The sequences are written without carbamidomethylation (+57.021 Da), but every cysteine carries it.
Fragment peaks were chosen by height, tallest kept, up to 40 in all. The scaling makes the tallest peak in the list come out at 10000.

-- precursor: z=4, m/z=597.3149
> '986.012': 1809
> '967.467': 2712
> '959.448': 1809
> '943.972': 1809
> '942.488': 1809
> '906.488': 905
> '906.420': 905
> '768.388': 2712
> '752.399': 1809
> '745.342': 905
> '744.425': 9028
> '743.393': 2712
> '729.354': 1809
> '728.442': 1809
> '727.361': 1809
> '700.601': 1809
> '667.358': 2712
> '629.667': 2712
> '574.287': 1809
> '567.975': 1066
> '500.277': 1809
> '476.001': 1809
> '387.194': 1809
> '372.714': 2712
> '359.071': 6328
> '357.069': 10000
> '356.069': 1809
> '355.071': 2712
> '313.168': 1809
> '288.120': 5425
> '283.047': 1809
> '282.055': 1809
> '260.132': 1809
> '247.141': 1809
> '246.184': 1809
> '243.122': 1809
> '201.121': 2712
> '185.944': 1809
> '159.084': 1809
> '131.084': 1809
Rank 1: TGEVLADGIEKTEDAIPSKGEVK
Chance of being right: 0.90
Elemental formula: C102H172N26O39; Share of listed intensity explained: 37%
Assignments: 131.084 -> a2 | 246.184 -> y2 | 288.120 -> b3 | 372.714 -> y7^2 | 387.194 -> b4 | 500.277 -> b5 | 629.667 -> y18^3 | 667.358 -> y19^3 | 743.393 -> y21^3 | 744.425 -> y7 | 943.972 -> y18^2 | 967.467 -> b10-H2O

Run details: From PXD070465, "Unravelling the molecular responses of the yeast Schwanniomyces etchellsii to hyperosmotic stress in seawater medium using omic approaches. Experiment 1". Experimental condition: organism: Schwanniomyces etchellsii; strain: CECT 11406; material: yeast cells. The protease used was trypsin. Mass spectrometer: TripleTOF 6600+.